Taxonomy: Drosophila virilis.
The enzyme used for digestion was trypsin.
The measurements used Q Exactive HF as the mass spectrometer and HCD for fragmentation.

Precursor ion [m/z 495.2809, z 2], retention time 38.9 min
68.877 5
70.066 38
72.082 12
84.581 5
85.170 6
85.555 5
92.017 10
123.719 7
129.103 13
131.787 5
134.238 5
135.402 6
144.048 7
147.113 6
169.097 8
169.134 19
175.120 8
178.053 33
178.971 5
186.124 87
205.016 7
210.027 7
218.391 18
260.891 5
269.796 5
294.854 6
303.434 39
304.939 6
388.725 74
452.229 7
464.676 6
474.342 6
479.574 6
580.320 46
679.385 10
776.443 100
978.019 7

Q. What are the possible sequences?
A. NVPVKYNR
Conf.: very high

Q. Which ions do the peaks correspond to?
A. immonium P = 70.066, immonium V = 72.082, y1 = 175.120, a2 = 186.124, y6^2+ = 388.725, y3 = 452.229, y4 = 580.320, y5 = 679.385, y6 = 776.443

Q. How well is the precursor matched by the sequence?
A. A theoretical m/z of 495.2800 puts the error at +1.9 ppm.

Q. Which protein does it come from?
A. Probable ribosome biogenesis protein RLP24 (Dvir\GJ23794, B4LXL1), residues 76 to 83.

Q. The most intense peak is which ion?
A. The peak at m/z 776.443 is the ion y6, which here means the last 6 residues (PVKYNR), charge 1+.

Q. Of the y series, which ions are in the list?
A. y1, y3, y4, y5 and y6.